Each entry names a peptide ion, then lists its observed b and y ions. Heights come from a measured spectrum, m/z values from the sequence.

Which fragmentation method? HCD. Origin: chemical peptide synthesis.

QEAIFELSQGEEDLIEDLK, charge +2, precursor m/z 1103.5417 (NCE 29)
147.113:6 = y1
258.108:29 = b2
260.197:17 = y2
329.146:61 = b3
375.224:14 = y3
442.230:26 = b4
504.266:29 = y4
589.298:8 = b5
617.350:18 = y5
718.341:20 = b6
730.435:14 = y6
744.875:2 = y13²⁺
831.425:9 = b7
845.461:11 = y7
918.457:7 = b8
974.504:14 = y8
1046.515:5 = b9
1103.547:81 = y9
1160.568:74 = y10
1288.627:22 = y11
1375.659:100 = y12
1488.743:46 = y13
1589.733:2 = b14
1617.785:32 = y14
1764.854:51 = y15
1877.938:7 = y16
1948.975:6 = y17

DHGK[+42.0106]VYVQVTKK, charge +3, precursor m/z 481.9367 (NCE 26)
147.113:8 = y1
238.166:2 = y4²⁺
240.614:4 = b4²⁺
253.093:23 = b2
275.208:7 = y2
290.148:8 = b5²⁺
302.195:10 = y5²⁺
310.115:2 = b3
351.729:14 = y6²⁺
371.680:25 = b6²⁺
376.255:22 = y3
421.214:13 = b7²⁺
433.261:12 = y7²⁺
475.324:48 = y4
480.220:37 = b4
482.795:2 = y8²⁺
485.243:4 = b8²⁺
534.777:2 = b9²⁺
567.848:2 = y9²⁺
579.289:100 = b5
596.358:33 = y10²⁺
603.382:80 = y5
649.349:1 = b11²⁺
702.451:39 = y6
742.352:71 = b6
841.420:18 = b7
865.514:16 = y7
964.583:3 = y8
969.479:6 = b8
1068.547:1 = b9
1169.595:1 = b10

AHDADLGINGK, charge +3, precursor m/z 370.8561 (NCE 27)
147.113:10 = y1
204.134:30 = y2
209.103:38 = b2
216.134:4 = y4²⁺
255.601:2 = b5²⁺
301.187:3 = y6²⁺
318.177:68 = y3
324.130:15 = b3
395.167:13 = b4
431.261:22 = y4
488.283:80 = y5
510.194:100 = b5
601.367:5 = y6
623.278:5 = b6
680.300:17 = b7
793.384:1 = b8

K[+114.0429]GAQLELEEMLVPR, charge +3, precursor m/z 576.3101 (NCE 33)
175.119:16 = y1
242.666:1 = y4²⁺
250.135:2 = b4²⁺
272.172:80 = y2
300.167:2 = b2
306.677:2 = b5²⁺
308.186:3 = y5²⁺
371.204:9 = b3
371.240:68 = y3
427.740:6 = b7²⁺
484.324:96 = y4
492.261:8 = b8²⁺
499.262:37 = b4
556.783:8 = b9²⁺
612.346:45 = b5
615.365:80 = y5
622.303:2 = b10²⁺
741.389:97 = b6
744.407:100 = y6
854.473:33 = b7
873.450:62 = y7
983.516:17 = b8
986.534:30 = y8
1112.558:22 = b9
1115.577:3 = y9
1243.599:7 = b10

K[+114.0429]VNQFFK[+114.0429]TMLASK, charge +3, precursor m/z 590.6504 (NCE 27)
147.113:11 = y1
234.145:21 = y2
292.661:3 = b4²⁺
305.182:24 = y3
342.214:14 = b2
366.195:2 = b5²⁺
418.266:18 = y4
439.730:2 = b6²⁺
446.750:33 = y7²⁺
456.257:9 = b3
520.284:41 = y8²⁺
549.307:27 = y5
560.799:15 = b7²⁺
584.315:38 = b4
593.818:19 = y9²⁺
611.322:7 = b8²⁺
650.354:100 = y6
657.847:8 = y10²⁺
676.843:4 = b9²⁺
714.869:35 = y11²⁺
731.383:41 = b5
733.385:7 = b10²⁺
764.403:11 = y12²⁺
768.903:6 = b11²⁺
812.419:4 = b12²⁺
878.452:26 = b6
892.492:50 = y7
1039.560:27 = y8
1186.629:6 = y9

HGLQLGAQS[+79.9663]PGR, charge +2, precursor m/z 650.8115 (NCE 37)
175.119:44 = y1
195.088:100 = b2
232.140:5 = y2
308.172:40 = b3
329.193:84 = y3
436.230:39 = b4
549.314:14 = b5
606.336:25 = b6
677.373:11 = b7
752.309:7 = y7
865.393:4 = y8

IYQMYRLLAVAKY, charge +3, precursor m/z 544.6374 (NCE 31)
182.081:55 = y1
277.155:28 = b2
310.176:44 = y2
381.213:28 = y3
405.213:9 = b3
428.213:6 = b6²⁺
467.298:3 = y8²⁺
480.282:9 = y4
484.755:3 = b7²⁺
548.829:12 = y9²⁺
551.319:18 = y5
576.815:2 = b9²⁺
614.350:35 = y10²⁺
664.403:5 = y6
678.379:100 = y11²⁺
759.911:75 = y12²⁺
777.487:4 = y7
855.418:3 = b6
968.502:8 = b7
1152.623:3 = b9
1251.692:2 = b10

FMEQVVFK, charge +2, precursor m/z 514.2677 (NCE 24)
147.113:5 = y1
279.116:25 = b2
294.181:12 = y2
393.250:7 = y3
408.159:4 = b3
440.733:8 = y7²⁺
492.318:5 = y4
536.217:2 = b4
620.377:13 = y5
635.286:3 = b5
734.354:3 = b6
749.419:100 = y6
880.460:28 = y7

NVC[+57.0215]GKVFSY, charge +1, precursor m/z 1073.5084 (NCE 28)
214.119:7 = b2
374.149:21 = b3
431.171:10 = b4
559.266:31 = b5
643.345:8 = y5
658.334:100 = b6
700.366:15 = y6
805.403:56 = b7
860.397:24 = y7
892.435:26 = b8
959.466:4 = y8